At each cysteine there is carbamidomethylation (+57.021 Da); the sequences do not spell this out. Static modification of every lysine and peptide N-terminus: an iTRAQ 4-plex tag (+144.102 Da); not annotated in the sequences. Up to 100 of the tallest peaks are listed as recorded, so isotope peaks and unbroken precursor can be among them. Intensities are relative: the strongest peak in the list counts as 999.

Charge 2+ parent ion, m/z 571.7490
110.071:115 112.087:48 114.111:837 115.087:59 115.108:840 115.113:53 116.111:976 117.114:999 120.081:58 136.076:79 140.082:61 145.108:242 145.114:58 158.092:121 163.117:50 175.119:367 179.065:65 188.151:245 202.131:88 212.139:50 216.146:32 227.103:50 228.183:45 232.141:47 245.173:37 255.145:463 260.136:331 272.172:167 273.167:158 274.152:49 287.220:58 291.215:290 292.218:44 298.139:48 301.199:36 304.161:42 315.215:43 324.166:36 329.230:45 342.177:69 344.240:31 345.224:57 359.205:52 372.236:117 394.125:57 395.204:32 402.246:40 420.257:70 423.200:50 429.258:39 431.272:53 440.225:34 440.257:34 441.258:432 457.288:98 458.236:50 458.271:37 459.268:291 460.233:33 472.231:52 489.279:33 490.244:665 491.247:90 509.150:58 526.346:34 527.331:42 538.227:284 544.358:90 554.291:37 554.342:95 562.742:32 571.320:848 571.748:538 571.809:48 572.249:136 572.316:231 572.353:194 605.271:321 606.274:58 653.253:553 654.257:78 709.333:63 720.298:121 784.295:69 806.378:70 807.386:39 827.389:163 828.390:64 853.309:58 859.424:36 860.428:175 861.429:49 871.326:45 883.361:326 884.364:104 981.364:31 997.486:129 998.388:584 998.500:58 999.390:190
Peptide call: DYDDMSPR
Confidence: 0.99
PTMs: only the fixed ones
Calculated mass: 1141.4832 Da
Error: +0.2 ppm
Bond coverage: 7 of 7
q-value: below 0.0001
Measured neutral mass: 1141.483 Da
Annotation: 112.087 -> Imm-R-NH3 | 114.111 -> reporter | 115.108 -> reporter | 115.113 -> reporter | 116.111 -> reporter | 117.114 -> reporter | 136.076 -> Imm-Y | 145.108 -> intact tag | 158.092 -> y1-NH3 | 175.119 -> y1 | 232.141 -> a1 | 255.145 -> y2-NH3 | 260.136 -> b1 | 272.172 -> y2 | 342.177 -> y3-NH3 | 359.205 -> y3 | 394.125 -> int. YDD | 395.204 -> a2 | 423.200 -> b2 | 472.231 -> y4-H2O | 490.244 -> y4 | 491.247 -> y4 13C | 538.227 -> b3 | 562.742 -> p-H2O 2+ | 571.748 -> p 2+ | 572.249 -> p 2+ 13C | 605.271 -> y5 | 606.274 -> y5 13C | 653.253 -> b4 | 654.257 -> b4 13C | 720.298 -> y6 | 784.295 -> b5 | 853.309 -> b6-H2O | 871.326 -> b6 | 883.361 -> y7 | 884.364 -> y7 13C

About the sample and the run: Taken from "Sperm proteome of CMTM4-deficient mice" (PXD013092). The sample under study is from Mus musculus. The sample: material: sperm; itraq mix: Cmtm4 knockout and wild type. The protease here was trypsin. The instrument used was Q Exactive.